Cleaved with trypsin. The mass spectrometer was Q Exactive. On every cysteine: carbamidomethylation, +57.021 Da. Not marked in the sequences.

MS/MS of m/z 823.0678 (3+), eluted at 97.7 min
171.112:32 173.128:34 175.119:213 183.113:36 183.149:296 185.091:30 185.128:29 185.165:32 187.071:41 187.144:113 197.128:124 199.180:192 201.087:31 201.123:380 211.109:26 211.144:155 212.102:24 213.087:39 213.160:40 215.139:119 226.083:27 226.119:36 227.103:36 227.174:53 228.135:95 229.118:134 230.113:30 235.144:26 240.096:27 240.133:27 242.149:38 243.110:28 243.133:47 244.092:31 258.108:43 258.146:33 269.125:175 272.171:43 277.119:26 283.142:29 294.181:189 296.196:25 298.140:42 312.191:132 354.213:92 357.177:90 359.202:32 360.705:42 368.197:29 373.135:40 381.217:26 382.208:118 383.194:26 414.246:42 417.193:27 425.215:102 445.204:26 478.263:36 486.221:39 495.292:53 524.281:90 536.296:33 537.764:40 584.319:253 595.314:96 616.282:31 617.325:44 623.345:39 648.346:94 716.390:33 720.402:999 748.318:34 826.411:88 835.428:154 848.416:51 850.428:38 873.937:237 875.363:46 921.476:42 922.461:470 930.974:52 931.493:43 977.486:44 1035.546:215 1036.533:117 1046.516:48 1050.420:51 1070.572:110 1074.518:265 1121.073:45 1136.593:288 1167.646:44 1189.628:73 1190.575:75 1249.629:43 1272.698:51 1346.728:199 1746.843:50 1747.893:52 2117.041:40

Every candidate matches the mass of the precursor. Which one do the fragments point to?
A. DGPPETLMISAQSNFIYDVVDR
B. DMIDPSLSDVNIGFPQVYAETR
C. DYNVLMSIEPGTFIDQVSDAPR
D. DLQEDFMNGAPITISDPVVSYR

Answer: D
Series b and y, matched ions: 1 for A, 2 for B, 2 for C and 16 for D.

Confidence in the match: very strong
Peaks accounted for:
| m/z | ion |
|---|---|
| 175.119 | y1 |
| 201.123 | a2 |
| 211.109 | b2-H2O |
| 226.119 | internal GAP |
| 229.118 | b2 |
| 243.110 | internal NGA |
| 294.181 | internal PIT-H2O |
| 296.196 | internal PVV |
| 312.191 | internal PIT |
| 357.177 | b3 |
| 360.705 | y6++ |
| 373.135 | internal QED |
| 425.215 | y3 |
| 486.221 | b4 |
| 524.281 | y4 |
| 623.345 | y5 |
| 720.402 | y6 |
| 748.318 | b6 |
| 835.428 | y7 |
| 922.461 | y8 |
| 1035.546 | y9 |
| 1050.420 | b9 |
| 1136.593 | y10 |
| 1346.728 | y12 |